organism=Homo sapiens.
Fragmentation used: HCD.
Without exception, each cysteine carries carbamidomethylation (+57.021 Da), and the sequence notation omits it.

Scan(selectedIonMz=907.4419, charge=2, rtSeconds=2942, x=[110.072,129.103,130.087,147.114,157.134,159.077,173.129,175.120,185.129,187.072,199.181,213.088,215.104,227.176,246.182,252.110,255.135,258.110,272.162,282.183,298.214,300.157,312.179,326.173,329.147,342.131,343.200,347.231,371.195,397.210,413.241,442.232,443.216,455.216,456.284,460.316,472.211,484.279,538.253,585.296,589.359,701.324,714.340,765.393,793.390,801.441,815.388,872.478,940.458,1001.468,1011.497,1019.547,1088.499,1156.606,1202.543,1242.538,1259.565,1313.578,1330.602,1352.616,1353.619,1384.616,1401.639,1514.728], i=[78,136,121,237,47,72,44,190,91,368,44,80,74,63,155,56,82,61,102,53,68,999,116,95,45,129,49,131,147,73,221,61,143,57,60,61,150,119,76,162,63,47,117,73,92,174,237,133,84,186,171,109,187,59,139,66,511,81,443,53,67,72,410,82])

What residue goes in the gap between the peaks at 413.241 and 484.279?
The observed gap, 71.038, agrees with the residue mass of alanine (A), 71.037.

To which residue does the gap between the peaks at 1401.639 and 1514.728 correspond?
The gap amounts to 113.089; the matching residue is leucine or isoleucine (L/I) at residue mass 113.084.

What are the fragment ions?
m/z 110.072: imm(H)
m/z 157.134: int(AL-28)
m/z 159.077: a(2)
m/z 175.120: y(1)
m/z 185.129: int(AL)
m/z 187.072: b(2)
m/z 199.181: int(LL-28)
m/z 227.176: int(LL)
m/z 272.162: a(3)
m/z 298.214: int(ALL)
m/z 300.157: b(3)
m/z 312.179: y(2)
m/z 413.241: b(4)
m/z 456.284: a(5)
m/z 472.211: y(3)
m/z 484.279: b(5)
m/z 585.296: y(4)
m/z 701.324: y(12)(2+)
m/z 714.340: y(5)
m/z 815.388: y(6)
m/z 1001.468: y(7)
m/z 1088.499: y(8)
m/z 1202.543: y(9)
m/z 1242.538: y(10)-17
m/z 1259.565: y(10)
m/z 1313.578: y(11)-17
m/z 1330.602: y(11)
m/z 1384.616: y(12)-17
m/z 1401.639: y(12)
m/z 1514.728: y(13)

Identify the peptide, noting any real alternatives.
#1 DALLAAGNSWTELCHR, secure